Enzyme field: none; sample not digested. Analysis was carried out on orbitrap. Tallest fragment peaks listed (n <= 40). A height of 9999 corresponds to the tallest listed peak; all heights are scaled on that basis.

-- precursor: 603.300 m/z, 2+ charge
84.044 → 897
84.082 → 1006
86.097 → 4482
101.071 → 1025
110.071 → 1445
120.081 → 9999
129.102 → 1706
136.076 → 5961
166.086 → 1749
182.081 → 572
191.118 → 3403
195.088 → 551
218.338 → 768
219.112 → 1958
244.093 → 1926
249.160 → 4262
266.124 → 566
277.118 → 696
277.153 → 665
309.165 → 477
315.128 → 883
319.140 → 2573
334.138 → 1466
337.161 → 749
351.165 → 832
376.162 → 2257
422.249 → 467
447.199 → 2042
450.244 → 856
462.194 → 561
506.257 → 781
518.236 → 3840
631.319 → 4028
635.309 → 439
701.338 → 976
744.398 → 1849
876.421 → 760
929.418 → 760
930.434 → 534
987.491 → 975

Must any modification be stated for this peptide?
None to report.

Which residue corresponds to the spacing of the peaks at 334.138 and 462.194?
Between the peaks lies a gap of 128.056, matching glutamine (Q), for which the residue mass is 128.059.

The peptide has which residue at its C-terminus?
Tyrosine, i.e. Y.

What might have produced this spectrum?
FADQLIAAGHY (99%)

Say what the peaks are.
- y1 +Y, 182.081
- y2 +H, 319.140
- y3 +G, 376.162
- y4 +A, 447.199
- y5 +A, 518.236
- y6 +I, 631.319
- y7 +L, 744.398
- y9 +DQ, 987.491
- b2 +FA, 219.112
- b3 +D, 334.138
- b4 +Q, 462.194
- a2, 191.118
- int(GH), 195.088
- int(DQ), 244.093
- int(AGH), 266.124
- int(ADQ), 315.128
- int(AAGH), 337.161
- immonium Q-NH3, 84.044
- immonium L/I, 86.097
- immonium Q, 101.071
- immonium H, 110.071
- immonium F, 120.081
- immonium Y, 136.076

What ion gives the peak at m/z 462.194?
You are looking at b4 at m/z 462.194, which corresponds to the first 4 residues (FADQ), charge 1+.

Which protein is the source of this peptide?
Spectrin alpha chain, non-erythrocytic 1 (SPTAN1, Q13813), residues 1507 to 1517.

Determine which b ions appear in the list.
b2, b3 and b4.